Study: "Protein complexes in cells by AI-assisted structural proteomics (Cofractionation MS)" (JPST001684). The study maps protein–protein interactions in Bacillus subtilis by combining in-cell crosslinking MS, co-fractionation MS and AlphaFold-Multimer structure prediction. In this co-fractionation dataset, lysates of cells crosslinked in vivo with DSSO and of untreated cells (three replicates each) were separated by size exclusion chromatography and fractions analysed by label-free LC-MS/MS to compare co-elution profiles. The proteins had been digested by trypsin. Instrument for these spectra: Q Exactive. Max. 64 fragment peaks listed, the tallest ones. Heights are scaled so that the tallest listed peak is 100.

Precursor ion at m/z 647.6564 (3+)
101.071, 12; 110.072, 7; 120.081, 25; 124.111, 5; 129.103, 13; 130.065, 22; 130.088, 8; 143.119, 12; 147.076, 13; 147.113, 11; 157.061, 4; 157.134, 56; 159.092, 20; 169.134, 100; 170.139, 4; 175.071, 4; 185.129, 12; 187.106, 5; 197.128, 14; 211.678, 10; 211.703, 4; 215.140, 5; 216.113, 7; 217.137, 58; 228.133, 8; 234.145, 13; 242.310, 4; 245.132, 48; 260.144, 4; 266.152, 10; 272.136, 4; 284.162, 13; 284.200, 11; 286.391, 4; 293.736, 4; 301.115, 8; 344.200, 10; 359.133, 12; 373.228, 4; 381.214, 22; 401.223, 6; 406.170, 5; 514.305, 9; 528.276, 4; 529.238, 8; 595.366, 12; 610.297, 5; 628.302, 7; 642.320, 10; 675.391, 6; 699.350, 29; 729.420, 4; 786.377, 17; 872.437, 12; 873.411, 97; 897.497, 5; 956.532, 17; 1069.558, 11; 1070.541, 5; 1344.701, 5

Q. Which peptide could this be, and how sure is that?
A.
#1 LMVGLGWDPVSSGGGFFSK (confident, 99%)

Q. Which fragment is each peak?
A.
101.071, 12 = none; 110.072, 7 = none; 120.081, 25 = Imm-F; 124.111, 5 = none; 129.103, 13 = y1-H2O+; 130.065, 22 = none; 130.088, 8 = y1-NH3+; 143.119, 12 = none; 147.076, 13 = internal SS-CO; 147.113, 11 = y1+; 157.061, 4 = internal SS-H2O; 157.134, 56 = none; 159.092, 20 = Imm-W; 169.134, 100 = internal PV-CO; 170.139, 4 = internal PV-CO iso1; 175.071, 4 = internal SS; 185.129, 12 = none; 187.106, 5 = internal VS; 197.128, 14 = internal PV; 211.678, 10 = none; 211.703, 4 = none; 215.140, 5 = none; 216.113, 7 = none; 217.137, 58 = a2+; 228.133, 8 = internal GLG; 234.145, 13 = y2+; 242.310, 4 = none; 245.132, 48 = b2+; 260.144, 4 = none; 266.152, 10 = internal PVS-H2O; 272.136, 4 = none; 284.162, 13 = internal PVS; 284.200, 11 = none; 286.391, 4 = none; 293.736, 4 = none; 301.115, 8 = none; 344.200, 10 = b3+; 359.133, 12 = internal GWD; 373.228, 4 = a4+; 381.214, 22 = y3+; 401.223, 6 = b4+; 406.170, 5 = none; 514.305, 9 = b5+; 528.276, 4 = y4+; 529.238, 8 = none; 595.366, 12 = none; 610.297, 5 = none; 628.302, 7 = none; 642.320, 10 = y6+; 675.391, 6 = none; 699.350, 29 = y7+; 729.420, 4 = none; 786.377, 17 = y8+; 872.437, 12 = b8+; 873.411, 97 = y9+; 897.497, 5 = none; 956.532, 17 = none; 1069.558, 11 = none; 1070.541, 5 = none; 1344.701, 5 = none

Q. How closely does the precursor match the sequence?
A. The m/z should be 647.6573 in theory, so the error is -1.5 ppm.

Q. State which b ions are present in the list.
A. b2, b3, b4, b5 and b8.

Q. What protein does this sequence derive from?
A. Stress response protein SCP2 (yceC, P81100), residues 23 to 41.

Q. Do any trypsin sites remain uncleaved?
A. Missed sites: 0.